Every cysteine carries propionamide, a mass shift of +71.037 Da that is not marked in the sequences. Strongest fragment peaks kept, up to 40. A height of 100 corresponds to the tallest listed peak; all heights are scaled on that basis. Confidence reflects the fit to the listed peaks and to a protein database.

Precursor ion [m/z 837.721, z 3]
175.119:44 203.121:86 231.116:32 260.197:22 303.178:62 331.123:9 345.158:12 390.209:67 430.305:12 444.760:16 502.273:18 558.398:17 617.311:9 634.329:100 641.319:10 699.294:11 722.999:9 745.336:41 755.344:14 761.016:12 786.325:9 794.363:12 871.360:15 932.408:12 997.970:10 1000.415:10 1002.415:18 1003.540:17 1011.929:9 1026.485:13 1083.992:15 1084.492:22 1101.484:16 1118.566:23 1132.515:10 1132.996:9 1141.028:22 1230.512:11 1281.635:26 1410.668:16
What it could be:
1. MVNN(deam)GHSFNVEYDDSQDKAVLK (prob. 0.98)
Mods: deamidation on N4
Theoretical neutral mass: 2510.1384 Da
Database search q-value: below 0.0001
Protein: Carbonic anhydrase 2 (CA2, P00921)
Position in protein: 59-80
Residues the ladder does not order: M1-V2, H6-N9, S15-D17, A19-V20, L21-K22
Identified fragments: 203.12 is a(2); 231.12 is b(2); 260.20 is y(2); 331.12 is DSQ internal; 345.16 is b(3); 430.31 is y(4); 444.76 is y(8)++; 502.27 is y(9)++; 558.40 is y(5); 641.32 is y(11)++; 723.00 is y(19)+++; 761.02 is y(20)+++; 997.97 is y(17)++; 1002.42 is b(9); 1003.54 is y(9); 1026.49 is y(18)++; 1083.99 is y(19)++; 1084.49 is y(19)++ M+1; 1101.48 is b(10); 1118.57 is y(10); 1132.52 is y(20)-NH3++; 1141.03 is y(20)++; 1230.51 is b(11); 1281.64 is y(11); 1410.67 is y(12)

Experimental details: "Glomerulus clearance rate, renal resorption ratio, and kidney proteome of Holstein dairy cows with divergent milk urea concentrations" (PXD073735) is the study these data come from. The sample material stems from Bos taurus. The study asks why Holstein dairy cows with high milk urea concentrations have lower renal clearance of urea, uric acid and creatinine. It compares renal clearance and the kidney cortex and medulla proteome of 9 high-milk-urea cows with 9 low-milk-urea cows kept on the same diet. Sample conditions: strain: German Holstein; material: kidney cortex and medulla; medium: total mixed ration, 15% crude protein. Proteins were digested with trypsin. MS/MS acquired on Q Exactive HF.